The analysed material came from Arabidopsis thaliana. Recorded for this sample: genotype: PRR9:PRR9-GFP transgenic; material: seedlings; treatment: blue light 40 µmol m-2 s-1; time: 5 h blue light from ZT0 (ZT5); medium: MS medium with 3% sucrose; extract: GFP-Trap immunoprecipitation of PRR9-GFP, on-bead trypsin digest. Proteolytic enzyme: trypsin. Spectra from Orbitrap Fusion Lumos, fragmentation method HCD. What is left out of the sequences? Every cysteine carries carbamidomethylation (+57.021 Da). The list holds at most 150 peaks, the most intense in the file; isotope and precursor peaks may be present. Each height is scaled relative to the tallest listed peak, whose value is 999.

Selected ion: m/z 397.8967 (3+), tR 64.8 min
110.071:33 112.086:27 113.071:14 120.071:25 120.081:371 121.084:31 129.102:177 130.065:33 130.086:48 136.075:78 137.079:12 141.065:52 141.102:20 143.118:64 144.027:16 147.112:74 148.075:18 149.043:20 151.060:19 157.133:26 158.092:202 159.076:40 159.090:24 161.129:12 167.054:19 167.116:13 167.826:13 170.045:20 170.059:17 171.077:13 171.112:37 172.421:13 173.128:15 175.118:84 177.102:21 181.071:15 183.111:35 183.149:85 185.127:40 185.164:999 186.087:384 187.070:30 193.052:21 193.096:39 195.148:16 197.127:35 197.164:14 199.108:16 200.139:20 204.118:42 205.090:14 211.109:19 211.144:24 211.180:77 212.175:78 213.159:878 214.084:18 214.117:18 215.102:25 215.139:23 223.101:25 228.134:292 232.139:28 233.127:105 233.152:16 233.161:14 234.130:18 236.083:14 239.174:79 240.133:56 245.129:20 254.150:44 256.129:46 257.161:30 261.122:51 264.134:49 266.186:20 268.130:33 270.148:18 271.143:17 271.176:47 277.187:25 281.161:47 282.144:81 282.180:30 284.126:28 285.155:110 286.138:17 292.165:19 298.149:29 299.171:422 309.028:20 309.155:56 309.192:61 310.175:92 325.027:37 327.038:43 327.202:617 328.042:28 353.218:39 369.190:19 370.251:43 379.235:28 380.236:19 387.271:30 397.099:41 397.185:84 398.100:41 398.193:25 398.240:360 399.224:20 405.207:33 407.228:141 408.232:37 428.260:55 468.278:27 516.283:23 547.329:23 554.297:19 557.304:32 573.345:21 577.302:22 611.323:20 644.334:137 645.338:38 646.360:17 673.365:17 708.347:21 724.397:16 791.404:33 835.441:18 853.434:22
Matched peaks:
  120.081 immonium F
  129.102 y1-H2O
  407.228 y3
  285.155 y7³⁺
  310.175 y2
  183.149 a2
  136.075 immonium Y
  147.112 y1
  130.086 y1-NH3
  204.118 y3²⁺
  408.232 y3 13C
  121.084 immonium F 13C
  282.180 b5-H2O²⁺
  468.278 b4
  211.144 b2
  853.434 y7
  611.323 y5
  292.165 y2-H2O
  554.297 y4
  835.441 y7-H2O
  724.397 y6
  137.079 immonium Y 13C
ID: PLKELGFPYK
Match confidence: probable
Runners-up: none
PTMs: none
Precursor error: -1.4 ppm
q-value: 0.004
Measured neutral mass: 1190.668 Da